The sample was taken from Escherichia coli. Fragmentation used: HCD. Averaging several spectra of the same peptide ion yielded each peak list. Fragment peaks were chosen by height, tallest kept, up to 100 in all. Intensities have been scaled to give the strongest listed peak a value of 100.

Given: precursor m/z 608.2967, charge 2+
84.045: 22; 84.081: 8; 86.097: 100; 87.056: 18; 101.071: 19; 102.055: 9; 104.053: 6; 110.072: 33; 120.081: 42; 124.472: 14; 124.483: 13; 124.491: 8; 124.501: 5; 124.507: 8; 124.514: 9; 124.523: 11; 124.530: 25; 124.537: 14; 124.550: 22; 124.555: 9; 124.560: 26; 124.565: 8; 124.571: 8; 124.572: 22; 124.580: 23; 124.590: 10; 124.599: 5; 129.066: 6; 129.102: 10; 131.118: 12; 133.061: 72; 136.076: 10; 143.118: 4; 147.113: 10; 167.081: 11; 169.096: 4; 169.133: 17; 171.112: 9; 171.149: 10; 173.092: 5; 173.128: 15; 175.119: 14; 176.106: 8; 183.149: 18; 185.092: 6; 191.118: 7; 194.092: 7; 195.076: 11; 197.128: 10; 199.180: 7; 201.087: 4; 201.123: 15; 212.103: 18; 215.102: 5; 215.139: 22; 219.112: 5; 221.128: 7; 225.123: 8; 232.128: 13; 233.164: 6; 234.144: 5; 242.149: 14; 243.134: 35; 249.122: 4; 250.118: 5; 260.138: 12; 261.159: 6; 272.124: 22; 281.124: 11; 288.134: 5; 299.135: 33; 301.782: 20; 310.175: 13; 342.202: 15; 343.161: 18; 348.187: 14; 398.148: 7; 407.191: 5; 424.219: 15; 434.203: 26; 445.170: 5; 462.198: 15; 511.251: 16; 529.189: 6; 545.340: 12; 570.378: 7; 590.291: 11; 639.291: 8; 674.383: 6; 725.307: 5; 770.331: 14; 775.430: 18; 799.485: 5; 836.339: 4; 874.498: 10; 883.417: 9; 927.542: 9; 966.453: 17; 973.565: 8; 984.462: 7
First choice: IQEMHMLTVN (almost certain, 99%)
Modifications: none
Chemical formula: C51H86N14O16S2
Share of listed intensity explained: 28%
Stretches of unproven order: I1-Q2, E3-H5
Explained peaks: {"84.045": "Imm-E-H2O", "86.097": "Imm-L/I", "87.056": "Imm-N", "101.071": "Imm-Q", "102.055": "Imm-E", "104.053": "Imm-M", "110.072": "Imm-H", "133.061": "y1", "215.102": "y2-NH3", "225.123": "b2-NH3", "232.128": "y2", "242.149": "b2", "398.148": "internal EMH", "529.189": "internal EMHM", "639.291": "b5", "770.331": "b6", "883.417": "b7", "966.453": "b8-H2O", "984.462": "b8"}